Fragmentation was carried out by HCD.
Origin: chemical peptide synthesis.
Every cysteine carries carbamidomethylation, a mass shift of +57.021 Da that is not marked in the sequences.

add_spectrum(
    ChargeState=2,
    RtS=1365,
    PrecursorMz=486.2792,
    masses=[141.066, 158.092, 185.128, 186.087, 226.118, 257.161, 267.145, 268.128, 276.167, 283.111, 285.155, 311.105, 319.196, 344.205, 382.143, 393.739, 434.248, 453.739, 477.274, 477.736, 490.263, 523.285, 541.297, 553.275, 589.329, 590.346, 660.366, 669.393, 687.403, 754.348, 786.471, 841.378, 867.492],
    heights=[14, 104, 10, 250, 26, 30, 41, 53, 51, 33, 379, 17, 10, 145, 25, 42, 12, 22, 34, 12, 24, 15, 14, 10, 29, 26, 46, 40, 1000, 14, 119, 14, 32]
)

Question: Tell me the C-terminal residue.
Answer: Lysine (K).

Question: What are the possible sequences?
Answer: NAVPLGTTAK (99%)

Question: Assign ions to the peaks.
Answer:
158.092: a2+
186.087: b2+
257.161: a3+
267.145: b3-H2O+
268.128: b3-NH3+
285.155: b3+
319.196: y3+
344.205: y7++
393.739: y8++
541.297: internal PLGTTA
590.346: y6+
669.393: y7-H2O+
687.403: y7+
786.471: y8+

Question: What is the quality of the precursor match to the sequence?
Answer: The calculated m/z is 486.2796, so the error is -0.9 ppm.

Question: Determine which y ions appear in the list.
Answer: y3, y6, y7 and y8.

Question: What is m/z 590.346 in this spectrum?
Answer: The ion y6+ accounts for m/z 590.346: the last 6 residues (LGTTAK), charge 1+.